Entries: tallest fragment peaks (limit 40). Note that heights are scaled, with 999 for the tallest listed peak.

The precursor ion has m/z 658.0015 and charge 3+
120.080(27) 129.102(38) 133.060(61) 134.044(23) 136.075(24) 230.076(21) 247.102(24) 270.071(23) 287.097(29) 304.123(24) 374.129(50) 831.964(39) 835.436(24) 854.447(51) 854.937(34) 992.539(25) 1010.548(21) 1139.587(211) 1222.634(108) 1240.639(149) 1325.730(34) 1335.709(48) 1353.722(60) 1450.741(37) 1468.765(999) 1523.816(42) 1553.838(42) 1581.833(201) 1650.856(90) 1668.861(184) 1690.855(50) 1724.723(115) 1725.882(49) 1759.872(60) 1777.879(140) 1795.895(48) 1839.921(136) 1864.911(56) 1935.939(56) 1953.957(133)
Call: HLRQFQSLETLDLSGNN
Probability correct: 99%
Calculated monoisotopic mass: 1970.9810 Da; Intensity explained: 48%; Cleavages seen: 8 of 16; Species: Bos taurus; Order not fixed by the main ion series: H1-L8, D12-L13
Peak identities:
120.080(27)(immonium F) 129.102(38)(n/a) 133.060(61)(y1+) 134.044(23)(n/a) 136.075(24)(n/a) 230.076(21)(y2-NH3+) 247.102(24)(y2+) 270.071(23)(n/a) 287.097(29)(y3-NH3+) 304.123(24)(y3+) 374.129(50)(y4-NH3+) 831.964(39)(n/a) 835.436(24)(n/a) 854.447(51)(b15-H2O++) 854.937(34)(b15-NH3++) 992.539(25)(b8-H2O+) 1010.548(21)(b8+) 1139.587(211)(b9+) 1222.634(108)(b10-H2O+) 1240.639(149)(b10+) 1325.730(34)(a11+) 1335.709(48)(b11-H2O+) 1353.722(60)(b11+) 1450.741(37)(b12-H2O+) 1468.765(999)(n/a) 1523.816(42)(n/a) 1553.838(42)(a13+) 1581.833(201)(b13+) 1650.856(90)(b14-H2O+) 1668.861(184)(b14+) 1690.855(50)(n/a) 1724.723(115)(n/a) 1725.882(49)(b15+) 1759.872(60)(n/a) 1777.879(140)(n/a) 1795.895(48)(n/a) 1839.921(136)(b16+) 1864.911(56)(n/a) 1935.939(56)(n/a) 1953.957(133)(n/a)

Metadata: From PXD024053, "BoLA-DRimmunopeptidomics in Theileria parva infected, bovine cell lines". Source organism: Bos taurus. Immunopeptidomics of Theileria parva-infected bovine lymphocyte cell lines with defined BoLA genotypes, to identify parasite peptides presented by BoLA-I and BoLA-DR as candidate T-cell antigens. These runs hold BoLA-DR (ILA-21) eluted peptides from individual cell lines, split into pooled odd and even HPLC fractions. Cell lysis, BoLA-I depletion then BoLA-DR immunoaffinity capture (ILA-21), acid elution, RP-HPLC fractionation with odd/even pooling; nanoLC-MS/MS on PepMap C18, HCD top20 on Orbitrap Fusion Lumos or Q Exactive HF-X. A protease was not used on the sample before the peptides were measured.